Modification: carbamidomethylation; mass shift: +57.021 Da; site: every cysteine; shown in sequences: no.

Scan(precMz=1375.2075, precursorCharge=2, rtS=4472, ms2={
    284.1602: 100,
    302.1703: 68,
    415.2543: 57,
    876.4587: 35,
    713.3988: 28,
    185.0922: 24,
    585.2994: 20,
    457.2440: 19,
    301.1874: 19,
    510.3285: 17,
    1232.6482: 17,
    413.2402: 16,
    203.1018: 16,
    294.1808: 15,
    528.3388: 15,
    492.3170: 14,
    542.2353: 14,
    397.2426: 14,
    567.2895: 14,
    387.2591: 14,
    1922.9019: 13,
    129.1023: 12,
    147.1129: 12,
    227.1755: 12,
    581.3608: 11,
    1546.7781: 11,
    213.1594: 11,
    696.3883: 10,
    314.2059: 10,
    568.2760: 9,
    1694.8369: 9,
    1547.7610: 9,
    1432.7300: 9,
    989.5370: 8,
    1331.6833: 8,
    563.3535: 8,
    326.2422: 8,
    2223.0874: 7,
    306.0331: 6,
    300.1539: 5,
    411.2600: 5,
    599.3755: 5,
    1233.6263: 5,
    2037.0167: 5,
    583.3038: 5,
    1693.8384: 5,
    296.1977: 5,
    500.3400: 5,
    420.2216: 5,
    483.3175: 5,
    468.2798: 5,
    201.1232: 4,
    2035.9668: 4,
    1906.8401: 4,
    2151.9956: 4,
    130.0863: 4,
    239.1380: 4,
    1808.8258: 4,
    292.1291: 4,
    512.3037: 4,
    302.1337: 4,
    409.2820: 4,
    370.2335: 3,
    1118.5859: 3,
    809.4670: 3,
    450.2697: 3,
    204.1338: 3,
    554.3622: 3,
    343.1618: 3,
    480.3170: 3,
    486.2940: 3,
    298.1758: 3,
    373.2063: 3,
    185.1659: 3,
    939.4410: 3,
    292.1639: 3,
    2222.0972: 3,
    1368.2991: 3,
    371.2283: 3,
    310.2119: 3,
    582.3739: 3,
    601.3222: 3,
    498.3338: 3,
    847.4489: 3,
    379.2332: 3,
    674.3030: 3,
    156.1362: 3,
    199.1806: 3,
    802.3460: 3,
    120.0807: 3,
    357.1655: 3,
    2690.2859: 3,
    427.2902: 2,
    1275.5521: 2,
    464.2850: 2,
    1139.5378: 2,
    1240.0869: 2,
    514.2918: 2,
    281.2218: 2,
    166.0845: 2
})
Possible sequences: {"TTVLLADINDFNTVNEIYKQYFK": "confident, 99%"}
Calculated monoisotopic mass: 2748.4010 Da; Share of listed intensity explained: 78%; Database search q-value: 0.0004; Species: Homo sapiens; Measured neutral mass: 2748.400 Da
Fragment matches:
- y1 +K, 147.1129
- y2 +F, 294.1808
- y3 +Y, 457.2440
- y4 +Q, 585.2994
- y5 +K, 713.3988
- y6 +Y, 876.4587
- y7 +I, 989.5370
- y8 +E, 1118.5859
- y9 +N, 1232.6482
- y10 +V, 1331.6833
- y11 +T, 1432.7300
- y12 +N, 1546.7781
- y13 +F, 1693.8384
- y15 +ND, 1922.9019
- y18 +ADI, 2222.0972
- b2 +TT, 203.1018
- b3 +V, 302.1703
- b4 +L, 415.2543
- b5 +L, 528.3388
- b6 +A, 599.3755
- b18, 2037.0167
- y1-H2O, 129.1023
- y1-NH3, 130.0863
- y4-H2O, 567.2895
- y4-NH3, 568.2760
- b2-H2O, 185.0922
- b3-H2O, 284.1602
- b4-H2O, 397.2426
- b5-H2O, 510.3285
- b6-H2O, 581.3608
- b7-H2O, 696.3883
- b8-H2O, 809.4670
- a4, 387.2591
- a5, 500.3400
- internal VL-CO, 185.1659
- internal LL-CO, 199.1806
- internal TV, 201.1232
- internal VL, 213.1594
- internal LL, 227.1755
- internal QY, 292.1291
- internal YK, 292.1639
- internal TVL-H2O, 296.1977
- internal LAD, 300.1539
- internal TVL, 314.2059
- internal VLL, 326.2422
- internal DIN, 343.1618
- internal LLAD, 413.2402
- internal YKQ, 420.2216
- internal TVLL, 427.2902
- imm. F, 120.0807
- y13 M+1, 1694.8369
- y18 M+1, 2223.0874

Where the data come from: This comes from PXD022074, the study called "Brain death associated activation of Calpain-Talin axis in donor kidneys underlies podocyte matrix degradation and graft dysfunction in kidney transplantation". The specimen is from Homo sapiens. Sample details: run type: fraction series; material: kidney cortex biopsy, pooled; fraction: gel slice 23. Proteins were subjected to digestion with trypsin. The spectra were recorded on Q Exactive HF.